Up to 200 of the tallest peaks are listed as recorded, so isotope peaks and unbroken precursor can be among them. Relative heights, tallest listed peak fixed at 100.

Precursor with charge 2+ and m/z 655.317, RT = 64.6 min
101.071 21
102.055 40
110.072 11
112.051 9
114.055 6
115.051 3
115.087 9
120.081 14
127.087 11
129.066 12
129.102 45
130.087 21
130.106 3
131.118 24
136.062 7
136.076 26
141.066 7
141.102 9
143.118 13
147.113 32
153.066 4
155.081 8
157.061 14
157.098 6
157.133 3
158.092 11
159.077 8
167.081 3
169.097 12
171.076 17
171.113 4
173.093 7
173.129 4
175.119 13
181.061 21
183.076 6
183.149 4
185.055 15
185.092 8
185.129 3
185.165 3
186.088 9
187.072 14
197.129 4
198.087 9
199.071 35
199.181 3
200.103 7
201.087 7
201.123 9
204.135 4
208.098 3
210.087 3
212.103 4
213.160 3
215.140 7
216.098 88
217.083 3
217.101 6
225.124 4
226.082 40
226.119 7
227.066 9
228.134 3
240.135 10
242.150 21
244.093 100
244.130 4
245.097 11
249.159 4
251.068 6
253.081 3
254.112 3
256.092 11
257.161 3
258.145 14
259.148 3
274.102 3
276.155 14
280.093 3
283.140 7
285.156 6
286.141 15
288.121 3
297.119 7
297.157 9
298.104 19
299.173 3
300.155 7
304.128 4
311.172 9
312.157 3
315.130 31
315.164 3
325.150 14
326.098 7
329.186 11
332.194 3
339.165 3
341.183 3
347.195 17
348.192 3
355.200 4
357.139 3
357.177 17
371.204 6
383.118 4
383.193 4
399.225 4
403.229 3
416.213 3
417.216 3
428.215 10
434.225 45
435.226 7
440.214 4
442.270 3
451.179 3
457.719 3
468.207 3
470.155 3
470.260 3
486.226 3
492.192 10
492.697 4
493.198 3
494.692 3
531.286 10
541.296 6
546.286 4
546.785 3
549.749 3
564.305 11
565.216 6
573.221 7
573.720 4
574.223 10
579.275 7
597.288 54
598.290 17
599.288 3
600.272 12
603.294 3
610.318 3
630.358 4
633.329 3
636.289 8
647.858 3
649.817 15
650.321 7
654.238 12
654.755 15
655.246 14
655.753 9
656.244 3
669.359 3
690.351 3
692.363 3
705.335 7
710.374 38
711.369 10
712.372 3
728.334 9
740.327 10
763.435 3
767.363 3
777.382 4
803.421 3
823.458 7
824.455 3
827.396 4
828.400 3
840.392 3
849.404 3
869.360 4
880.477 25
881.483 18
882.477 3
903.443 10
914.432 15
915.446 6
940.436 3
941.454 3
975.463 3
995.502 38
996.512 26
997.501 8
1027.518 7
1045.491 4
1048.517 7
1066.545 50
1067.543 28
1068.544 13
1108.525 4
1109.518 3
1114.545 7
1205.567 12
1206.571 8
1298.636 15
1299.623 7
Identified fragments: {"147.113": "y1", "276.155": "y2", "347.195": "y3", "434.225": "y4", "597.288": "y5", "710.374": "y6", "823.458": "y7", "880.477": "y8", "995.502": "y9", "1066.545": "y10", "244.093": "b2", "315.130": "b3", "129.102": "y1-H2O", "130.087": "y1-NH3", "258.145": "y2-H2O", "329.186": "y3-H2O", "416.213": "y4-H2O", "579.275": "y5-H2O", "692.363": "y6-H2O", "403.229": "y7-H2O²⁺", "226.082": "b2-H2O", "227.066": "b2-NH3", "297.119": "b3-H2O", "298.104": "b3-NH3", "470.155": "b5-NH3", "216.098": "a2", "141.066": "int(SA-H2O)", "143.118": "int(GL-CO)", "159.077": "int(SA)", "171.113": "int(GL)", "173.093": "int(EA-CO)", "183.076": "int(EA-H2O)", "187.072": "int(AD)", "201.087": "int(EA)", "286.141": "int(DGL)", "288.121": "int(SAE)", "357.177": "int(ADGL)", "399.225": "int(DGLI)", "435.226": "int(IYSA)", "102.055": "imm. E", "136.076": "imm. Y", "130.106": "y1-H2O 13C", "217.101": "a2 13C", "245.097": "b2 13C", "259.148": "y2-H2O 13C", "598.290": "y5 13C", "599.288": "y5 13C2", "824.455": "y7 13C", "881.483": "y8 13C", "996.512": "y9 13C", "1067.543": "y10 13C", "1068.544": "y10 13C2"}
Interpretation: NEADGLIYSAEK, 99%
PTMs: none
Chemical formula: C56H88N14O22
Monoisotopic mass: 1308.6198 Da
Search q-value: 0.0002
Species: Chlorella vulgaris
Precursor neutral mass: 1308.619 Da
Order taken from the database: N1-E2

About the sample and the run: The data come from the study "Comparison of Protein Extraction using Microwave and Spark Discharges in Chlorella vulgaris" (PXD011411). The sample analysed here came from Chlorella vulgaris. The proteins were cleaved with trypsin. Acquired on Q Exactive with HCD.